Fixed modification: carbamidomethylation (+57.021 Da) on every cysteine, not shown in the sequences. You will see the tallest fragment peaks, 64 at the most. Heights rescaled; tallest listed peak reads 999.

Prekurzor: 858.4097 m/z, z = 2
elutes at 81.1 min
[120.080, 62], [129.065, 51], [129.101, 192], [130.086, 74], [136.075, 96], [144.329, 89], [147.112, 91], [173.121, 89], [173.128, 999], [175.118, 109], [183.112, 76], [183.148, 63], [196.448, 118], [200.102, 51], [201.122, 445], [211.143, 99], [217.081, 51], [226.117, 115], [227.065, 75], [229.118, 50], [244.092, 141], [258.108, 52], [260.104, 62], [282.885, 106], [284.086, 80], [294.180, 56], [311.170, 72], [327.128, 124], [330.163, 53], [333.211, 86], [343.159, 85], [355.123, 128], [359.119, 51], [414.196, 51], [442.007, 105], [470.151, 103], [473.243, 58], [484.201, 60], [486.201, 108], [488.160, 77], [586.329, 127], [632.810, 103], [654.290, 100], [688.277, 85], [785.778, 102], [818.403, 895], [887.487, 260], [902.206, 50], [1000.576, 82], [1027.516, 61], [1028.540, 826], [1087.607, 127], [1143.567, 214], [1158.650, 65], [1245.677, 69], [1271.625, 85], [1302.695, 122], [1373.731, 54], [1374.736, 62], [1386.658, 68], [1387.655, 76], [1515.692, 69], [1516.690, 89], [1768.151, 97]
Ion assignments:
147.112  y1
333.211  y3
818.403  y7
1028.540  y9
1143.567  y10
1271.625  y12
1386.658  y13
1515.692  y14
201.122  b2
330.163  b3
688.277  b7
129.101  y1-H2O
130.086  y1-NH3
183.112  b2-H2O
484.201  b5-H2O
173.128  a2
129.065  int GA
183.148  int PL-CO
211.143  int PL
217.081  int ES
226.117  int PQ
229.118  int VE
244.092  int DGA
260.104  int QM
359.119  int DGAD
486.201  int PQME
1387.655  y13 isotope
1516.690  y14 isotope
Plausible peptides:
  TVEDGADPLPQMESVK (confidence 99%)
Chemical formula: C72H118N18O28S
Monoisotopic mass: 1714.8084 Da
Precursor error: -2.0 ppm
Explained intensity: 62%
From protein: Protein phosphatase 1E (PPM1E, A0A671ULI0)
Location: 93-108
Precursor neutral mass: 1714.805 Da
Order not fixed by the main ion series: T1-V2, G5-A6, P8-L9, P10-E13, S14-V15

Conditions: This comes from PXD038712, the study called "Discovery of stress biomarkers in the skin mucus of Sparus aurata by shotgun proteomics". Sample species: Sparus aurata. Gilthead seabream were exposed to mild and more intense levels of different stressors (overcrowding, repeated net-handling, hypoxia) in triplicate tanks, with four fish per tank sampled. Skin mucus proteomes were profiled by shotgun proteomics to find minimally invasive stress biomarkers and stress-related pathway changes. Conditions of this sample: material: skin mucus; treatment: hypoxia. Digest: trypsin. Measurements were performed with Q Exactive as the instrument.